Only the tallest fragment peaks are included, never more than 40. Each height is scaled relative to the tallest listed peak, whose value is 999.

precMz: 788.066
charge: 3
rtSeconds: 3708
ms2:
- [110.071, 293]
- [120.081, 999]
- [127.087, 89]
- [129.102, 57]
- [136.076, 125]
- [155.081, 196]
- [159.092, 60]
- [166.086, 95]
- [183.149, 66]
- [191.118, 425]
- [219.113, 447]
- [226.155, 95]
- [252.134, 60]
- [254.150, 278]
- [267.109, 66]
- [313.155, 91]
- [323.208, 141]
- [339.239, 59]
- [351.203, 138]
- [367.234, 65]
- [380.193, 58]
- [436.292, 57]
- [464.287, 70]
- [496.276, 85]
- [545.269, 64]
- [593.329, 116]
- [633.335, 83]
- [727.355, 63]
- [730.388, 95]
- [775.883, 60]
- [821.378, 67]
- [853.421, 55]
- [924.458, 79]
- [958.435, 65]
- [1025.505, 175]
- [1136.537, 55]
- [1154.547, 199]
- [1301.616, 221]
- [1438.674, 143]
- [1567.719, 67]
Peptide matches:
- FALPPGVLEHFETATRDPAFF 0.99
Mods: none
Matched intensity: 81%
Termini: one end was not made by the enzyme
Order not shown by the fragments: F1-A2, L3-L8, T15-A19
Ions assigned:
- 110.071: imm. H
- 120.081: imm. F
- 127.087: internal PG-CO
- 155.081: internal PG
- 166.086: y1
- 191.118: a2
- 219.113: b2
- 252.134: internal PPG
- 254.150: internal PGV
- 267.109: internal EH
- 313.155: y2
- 351.203: internal PPGV
- 367.234: internal PGVL
- 380.193: internal LEH
- 464.287: internal PPGVL
- 496.276: internal PGVLE
- 593.329: internal PPGVLE
- 633.335: internal PGVLEH
- 853.421: y7
- 924.458: y8
- 1025.505: y9
- 1136.537: y10-H2O
- 1154.547: y10
- 1301.616: y11
- 1438.674: y12
- 1567.719: y13

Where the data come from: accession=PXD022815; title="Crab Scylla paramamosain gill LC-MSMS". Organism(s): Scylla paramamosain. The protein sample was treated with trypsin for digestion. Run on Orbitrap Fusion Lumos, fragmented with HCD.